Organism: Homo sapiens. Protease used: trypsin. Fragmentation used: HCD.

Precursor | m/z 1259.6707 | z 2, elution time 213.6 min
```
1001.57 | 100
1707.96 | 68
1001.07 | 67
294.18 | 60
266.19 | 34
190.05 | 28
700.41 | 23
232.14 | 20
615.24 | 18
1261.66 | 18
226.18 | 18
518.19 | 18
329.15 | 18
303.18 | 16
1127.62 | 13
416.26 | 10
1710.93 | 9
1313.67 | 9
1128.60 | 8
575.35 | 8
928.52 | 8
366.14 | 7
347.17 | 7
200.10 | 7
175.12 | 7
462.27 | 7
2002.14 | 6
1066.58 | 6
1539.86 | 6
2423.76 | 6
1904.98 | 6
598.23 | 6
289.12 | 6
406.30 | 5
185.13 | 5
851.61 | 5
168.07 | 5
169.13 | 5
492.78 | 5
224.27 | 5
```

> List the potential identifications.
[Acetyl]-M[Oxidation]VNDPPVPALLWAQEVGQVLAGR (prob. 99%)

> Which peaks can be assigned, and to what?
175.12: y1 +R, 232.14: y2 +G, 303.18: y3 +A, 416.26: y4 +L, 700.41: y7 +GQV, 928.52: y9 +EV, 1127.62: y11 +AQ, 1313.67: y12 +W, 1539.86: y14 +LL, 1707.96: y16 +PA, 1001.07: y19^2 +PPV, 190.05: b1 +[Acetyl]-M[Oxidation], 289.12: b2 +V, 518.19: b4 +ND, 615.24: b5 +P, 598.23: b5-NH3, 185.13: int(AL), 200.10: int(AQ), 294.18: int(PPV), 329.15: int(VND), 462.27: int(PPVPA), 575.35: int(PPVPAL), 1001.57: y19^2+i

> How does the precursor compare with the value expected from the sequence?
Using the theoretical m/z of 1259.6598, one obtains an error of +8.7 ppm.

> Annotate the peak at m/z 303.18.
The ion observed at m/z 303.18 is y3. It represents the last 3 residues (AGR), charge 1+.

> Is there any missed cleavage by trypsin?
None.

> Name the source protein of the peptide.
Seipin (BSCL2, Q96G97), residues 1 to 23.